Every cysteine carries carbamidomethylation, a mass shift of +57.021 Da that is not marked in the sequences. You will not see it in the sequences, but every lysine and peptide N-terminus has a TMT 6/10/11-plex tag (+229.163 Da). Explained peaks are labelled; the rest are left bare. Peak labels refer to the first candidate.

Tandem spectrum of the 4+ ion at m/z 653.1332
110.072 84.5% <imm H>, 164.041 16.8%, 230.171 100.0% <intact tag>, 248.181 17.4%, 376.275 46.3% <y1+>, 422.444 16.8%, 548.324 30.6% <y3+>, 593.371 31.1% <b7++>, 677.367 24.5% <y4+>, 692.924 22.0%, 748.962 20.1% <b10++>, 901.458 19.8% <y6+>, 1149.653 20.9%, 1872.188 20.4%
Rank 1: QVGNVTKPTIVISHEGDK
Match confidence: 90%
Close rivals: none found
Modified residues: only the fixed ones
Formula: C107[13C]12H200N27[15N]3O34
Theoretical neutral mass: 2608.5157 Da
Cleavages seen: 6 of 17
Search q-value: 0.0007
Observed mass: 2608.504 Da

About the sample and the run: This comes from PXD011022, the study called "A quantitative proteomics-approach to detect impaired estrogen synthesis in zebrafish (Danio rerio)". The sample was obtained from Danio rerio. Protease for the digest: trypsin. Spectrometer: Q Exactive.